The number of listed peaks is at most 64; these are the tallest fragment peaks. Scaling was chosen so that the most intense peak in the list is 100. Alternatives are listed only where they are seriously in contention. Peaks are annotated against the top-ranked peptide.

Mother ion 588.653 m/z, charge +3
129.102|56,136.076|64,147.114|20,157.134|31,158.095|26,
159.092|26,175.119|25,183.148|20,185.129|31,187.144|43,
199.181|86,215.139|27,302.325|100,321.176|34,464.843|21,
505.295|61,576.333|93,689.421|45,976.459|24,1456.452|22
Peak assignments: 147.114 = y1 +K, 321.176 = y3 +SS, 505.295 = y5 +AL, 576.333 = y6 +A, 689.421 = y7 +L, 215.139 = b2 +IT, 976.459 = b9, 129.102 = y1-H2O, 187.144 = a2, 157.134 = internal LA-CO, 185.129 = internal LA
Assignment: ITLTEAMTDVLAALSSK (0.90)
Modified residues: none; Monoisotopic mass: 1762.9387 Da; Share of listed intensity explained: 54%; Bond coverage: 7 of 16; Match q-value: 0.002; Observed mass: 1762.937 Da; Residues whose order the peaks leave open: I1-T2, L3-D9, A13-L14

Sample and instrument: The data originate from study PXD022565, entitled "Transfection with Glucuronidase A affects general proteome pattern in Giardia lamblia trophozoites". Sample species: Giardia duodenalis assemblage B. Sample details: strain: WBC6; material: trophozoites; genotype: wild type (untransfected); medium: modified TYI-S-33. The protein sample was treated with trypsin for digestion. Spectra were recorded on Q Exactive HF using HCD fragmentation.